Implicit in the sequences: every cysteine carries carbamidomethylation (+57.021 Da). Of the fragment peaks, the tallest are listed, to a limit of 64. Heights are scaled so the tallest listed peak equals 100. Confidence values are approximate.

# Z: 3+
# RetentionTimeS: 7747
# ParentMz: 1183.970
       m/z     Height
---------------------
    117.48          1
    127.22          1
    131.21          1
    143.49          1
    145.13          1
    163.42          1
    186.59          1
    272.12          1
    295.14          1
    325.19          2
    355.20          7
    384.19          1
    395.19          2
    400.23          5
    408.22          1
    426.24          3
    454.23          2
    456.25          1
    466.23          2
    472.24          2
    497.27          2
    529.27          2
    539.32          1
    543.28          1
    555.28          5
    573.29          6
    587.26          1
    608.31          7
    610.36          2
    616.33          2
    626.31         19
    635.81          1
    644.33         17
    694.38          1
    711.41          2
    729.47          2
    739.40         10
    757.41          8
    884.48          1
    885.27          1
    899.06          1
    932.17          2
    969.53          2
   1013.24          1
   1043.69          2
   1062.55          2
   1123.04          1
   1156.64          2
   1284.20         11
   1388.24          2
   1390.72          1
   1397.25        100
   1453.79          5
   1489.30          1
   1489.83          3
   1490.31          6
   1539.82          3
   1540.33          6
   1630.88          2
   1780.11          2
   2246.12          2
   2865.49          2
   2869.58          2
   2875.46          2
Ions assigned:
400.23 y4
529.27 y5
1156.64 y21 2+
1284.20 y24 2+
1397.25 y26 2+
1453.79 y27 2+
1539.82 y29 2+
272.12 b3
472.24 b5
573.29 b6
644.33 b7
757.41 b8
1388.24 y26-H2O 2+
454.23 b5-H2O
555.28 b6-H2O
626.31 b7-H2O
739.40 b8-H2O
1062.55 b11-H2O
616.33 a7
395.19 int(PEPA)
426.24 int(SPQL)
1540.33 y29 2+ M+1
Top hit: AAESLTAIPEPASPQLLETPIHASQIQKVEPAGR (90%)
Formula: C156H257N43O51; Bonds covered: 9 of 33; Protein match: Mediator of DNA damage checkpoint protein 1 (MDC1, Q14676); Location: 1763-1796; Measured neutral mass: 3548.888 Da

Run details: The material is from Homo sapiens. Sample conditions: strain: K562; material: nuclear fraction; extract: total protein; method: nanoLC-MS/MS Q Exactive Plus, data-dependent. The proteins had been digested by trypsin. For these spectra the fragmentation method was HCD.